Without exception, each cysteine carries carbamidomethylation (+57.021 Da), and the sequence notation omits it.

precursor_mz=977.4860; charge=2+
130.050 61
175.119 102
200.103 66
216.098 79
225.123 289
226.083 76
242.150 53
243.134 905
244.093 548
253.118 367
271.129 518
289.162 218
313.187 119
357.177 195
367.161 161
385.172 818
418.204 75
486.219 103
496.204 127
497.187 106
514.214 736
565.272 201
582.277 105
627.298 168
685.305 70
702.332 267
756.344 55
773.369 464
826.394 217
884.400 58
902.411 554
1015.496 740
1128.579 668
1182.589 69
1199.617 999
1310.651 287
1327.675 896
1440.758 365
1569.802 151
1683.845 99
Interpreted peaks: y1 +R = 175.12 | y2 +N = 289.16 | y3 +E = 418.20 | y4 +F = 565.27 | y5 +H = 702.33 | y6 +A = 773.37 | y7 +E = 902.41 | y8 +I = 1015.50 | y9 +L = 1128.58 | y10 +A = 1199.62 | y11 +Q = 1327.68 | y12 +L = 1440.76 | y13 +E = 1569.80 | y14 +N = 1683.85 | b2 +[+42.0106]-DL = 271.13 | b3 +N = 385.17 | b4 +E = 514.21 | b5 +L = 627.30 | b7 +QA = 826.39 | y5-NH3 = 685.31 | y6-NH3 = 756.34 | y7-H2O = 884.40 | y10-NH3 = 1182.59 | y11-NH3 = 1310.65 | b2-H2O = 253.12 | b3-H2O = 367.16 | b4-H2O = 496.20 | b4-NH3 = 497.19 | a1 = 130.05 | a2 = 243.13 | a3 = 357.18 | a4 = 486.22 | int(QA) = 200.10 | int(NE-CO) = 216.10 | int(NE-H2O) = 226.08 | int(LQ) = 242.15 | int(NE) = 244.09 | int(LQA) = 313.19
Proposed peptide: [+42.0106]-DLNELQALIEAHFENR
Match confidence: confident
Precursor mass error: -0.9 ppm
Bond coverage: 14 of 15

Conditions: Species: Homo sapiens. Recorded for this sample: clinical group: histologically normal; time: fetal; material: heart; extract: SDS-PAGE gel protein fractionation; method: gel fractionation, LTQ Orbitrap Velos; fraction: 17. The protease used was trypsin. MS2 fragmentation method: HCD.